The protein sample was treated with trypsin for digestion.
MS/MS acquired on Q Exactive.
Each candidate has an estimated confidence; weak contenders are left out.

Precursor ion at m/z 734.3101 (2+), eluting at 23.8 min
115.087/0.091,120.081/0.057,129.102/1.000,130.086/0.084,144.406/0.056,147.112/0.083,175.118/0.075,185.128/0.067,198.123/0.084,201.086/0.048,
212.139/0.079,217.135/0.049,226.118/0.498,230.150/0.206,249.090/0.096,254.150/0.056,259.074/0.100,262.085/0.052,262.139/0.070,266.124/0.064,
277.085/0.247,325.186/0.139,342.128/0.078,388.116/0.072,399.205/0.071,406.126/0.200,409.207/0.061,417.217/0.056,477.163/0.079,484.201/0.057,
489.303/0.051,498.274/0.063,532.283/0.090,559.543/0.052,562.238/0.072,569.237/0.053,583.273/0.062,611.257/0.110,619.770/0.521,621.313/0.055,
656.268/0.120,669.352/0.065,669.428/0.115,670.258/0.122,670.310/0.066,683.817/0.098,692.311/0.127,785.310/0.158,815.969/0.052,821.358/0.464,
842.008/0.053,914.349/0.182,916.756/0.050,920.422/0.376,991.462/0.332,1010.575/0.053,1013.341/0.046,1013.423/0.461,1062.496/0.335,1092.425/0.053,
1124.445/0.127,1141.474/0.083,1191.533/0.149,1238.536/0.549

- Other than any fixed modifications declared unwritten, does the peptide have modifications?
  Yes. Modification(s): oxidation on M1 and carbamidomethylation on C8.

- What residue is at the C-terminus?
  Arginine [R].

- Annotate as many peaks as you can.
  175.118: y1 | 532.283: y5 | 692.311: y6 | 821.358: y7 | 920.422: y8 | 991.462: y9 | 1062.496: y10 | 1191.533: y11 | 277.085: b2 | 406.126: b3 | 477.163: b4 | 259.074: b2-H2O | 342.128: b3-CH4SO | 388.116: b3-H2O | 484.201: b5-CH4SO | 583.273: b6-CH4SO | 249.090: a2

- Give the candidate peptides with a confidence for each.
  M[+15.9949]EEAAVEC[+57.0215]SGNVR, 0.90
Likely also present: TKPQVEESC[+57.0215]FDK [z=2] - 147.112: y1 | 230.150: b2 | 262.139: y2 | 409.207: y3 | 569.237: y4 | 656.268: y5 | 785.310: y6 | 914.349: y7 | 1013.423: y8 | 1141.474: y9 | 1238.536: y10